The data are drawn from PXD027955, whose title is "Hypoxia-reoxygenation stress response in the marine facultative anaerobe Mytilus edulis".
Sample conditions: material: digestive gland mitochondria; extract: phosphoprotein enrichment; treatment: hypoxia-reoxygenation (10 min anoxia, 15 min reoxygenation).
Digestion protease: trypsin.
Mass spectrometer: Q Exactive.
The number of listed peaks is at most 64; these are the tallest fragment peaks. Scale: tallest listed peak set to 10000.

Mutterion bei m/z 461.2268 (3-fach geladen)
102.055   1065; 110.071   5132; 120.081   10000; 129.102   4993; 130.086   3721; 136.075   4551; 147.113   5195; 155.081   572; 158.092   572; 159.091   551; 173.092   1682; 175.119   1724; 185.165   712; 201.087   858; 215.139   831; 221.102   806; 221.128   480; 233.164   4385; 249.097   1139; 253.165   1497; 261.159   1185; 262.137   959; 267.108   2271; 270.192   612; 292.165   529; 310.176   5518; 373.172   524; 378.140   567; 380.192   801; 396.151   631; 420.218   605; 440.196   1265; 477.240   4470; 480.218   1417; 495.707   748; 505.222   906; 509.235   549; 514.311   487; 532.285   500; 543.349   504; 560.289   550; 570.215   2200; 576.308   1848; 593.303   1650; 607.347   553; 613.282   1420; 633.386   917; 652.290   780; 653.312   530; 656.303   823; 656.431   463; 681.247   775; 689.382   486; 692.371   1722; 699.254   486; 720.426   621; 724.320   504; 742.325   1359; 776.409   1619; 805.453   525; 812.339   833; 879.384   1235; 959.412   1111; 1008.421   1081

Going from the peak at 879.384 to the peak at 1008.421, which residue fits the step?
Subtraction gives 129.037, which matches the residue mass of glutamate (E) (129.043).

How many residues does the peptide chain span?
Residue count: 11.

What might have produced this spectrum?
IFLEHESTDYK (secure)

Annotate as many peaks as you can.
y1+ 147.113
y2+ 310.176
y5+ 613.282
y6+ 742.325
y7+ 879.384
y7++ 440.196
y8+ 1008.421
b2+ 261.159
y1-H2O+ 129.102
y1-NH3+ 130.086
y2-H2O+ 292.165
y6-H2O+ 724.320
y8-H2O++ 495.707
a2+ 233.164
internal EH-H2O 249.097
internal EH 267.108
internal EHE-H2O 378.140
internal LEH 380.192
internal EHE 396.151
internal LEHE 509.235
imm. E 102.055
imm. H 110.071
imm. F 120.081
imm. Y 136.075

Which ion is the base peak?
The signal at m/z 120.081 corresponds to imm. F, namely the immonium ion of phenylalanine.